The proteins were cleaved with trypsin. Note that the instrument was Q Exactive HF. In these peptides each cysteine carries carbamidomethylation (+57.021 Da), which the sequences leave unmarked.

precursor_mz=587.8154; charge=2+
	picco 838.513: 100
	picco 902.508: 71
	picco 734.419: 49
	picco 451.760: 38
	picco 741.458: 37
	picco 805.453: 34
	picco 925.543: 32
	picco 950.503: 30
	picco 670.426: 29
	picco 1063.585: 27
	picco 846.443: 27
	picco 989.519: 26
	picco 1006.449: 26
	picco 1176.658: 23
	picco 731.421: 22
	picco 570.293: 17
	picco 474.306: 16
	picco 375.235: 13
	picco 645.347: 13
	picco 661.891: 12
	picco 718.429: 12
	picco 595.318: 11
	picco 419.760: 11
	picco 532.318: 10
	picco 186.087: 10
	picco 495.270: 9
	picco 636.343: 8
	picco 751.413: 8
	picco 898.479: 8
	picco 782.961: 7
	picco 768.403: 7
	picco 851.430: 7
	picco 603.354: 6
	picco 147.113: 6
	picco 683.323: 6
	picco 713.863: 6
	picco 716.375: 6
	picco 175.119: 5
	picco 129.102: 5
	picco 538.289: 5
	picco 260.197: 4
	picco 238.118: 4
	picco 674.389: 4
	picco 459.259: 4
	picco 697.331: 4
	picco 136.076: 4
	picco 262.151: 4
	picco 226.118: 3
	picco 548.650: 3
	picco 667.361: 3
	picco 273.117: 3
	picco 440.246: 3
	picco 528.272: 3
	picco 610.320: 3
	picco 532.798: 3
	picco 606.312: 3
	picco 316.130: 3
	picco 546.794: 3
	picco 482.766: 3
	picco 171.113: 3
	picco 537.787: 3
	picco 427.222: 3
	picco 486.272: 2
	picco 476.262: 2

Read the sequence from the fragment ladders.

The neutral mass of the precursor (m/z 587.8154, 2+) is 1173.616 Da.

The y ladder begins at 19.018 (water plus a proton) and is read from the C-terminus:
y1 175.119: +156.101 = R
y2 262.151: +87.032 = S
y3 375.235: +113.084 = L/I
y4 474.306: +99.071 = V
y6 734.419: +260.113 = possibly L/I + M(+15.99), or P + Y
y7 805.453: +71.034 = A
y8 902.508: +97.055 = P
Final y -> MH+: 272.12 = a stretch of undetermined residues

In the b series, reading runs from the N-terminus and begins at a proton (1.007):
b2 186.087: +185.080 = possibly A + N, or G + Q
b3 273.117: +87.030 = S

Putting the steps together: <gap 185.080>SPA<gap 260.113>VLSR. This is not a full sequence. Leu and Ile weigh the same, so both are written L.

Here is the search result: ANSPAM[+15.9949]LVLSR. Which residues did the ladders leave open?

- AN: calculated 185.080, observed 185.080
- M[+15.9949]L: calculated 260.119, observed 260.113
Total: 1173.618 Da calculated, 1173.616 Da from the precursor.

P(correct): 99%
Assignments:
ion	m/z
y1	175.12
b2	186.09
y2	262.15
b3	273.12
int. PAM[+15.9949]	316.13
y3	375.24
y8-CH4SO^2+	419.76
y8^2+	451.76
y4	474.31
y9-H2O^2+	486.27
y9^2+	495.27
y6-CH4SO	670.43
b7-H2O	683.32
y6	734.42
y7-CH4SO	741.46
y7	805.45
y8-CH4SO	838.51
y8	902.51
y9-CH4SO	925.54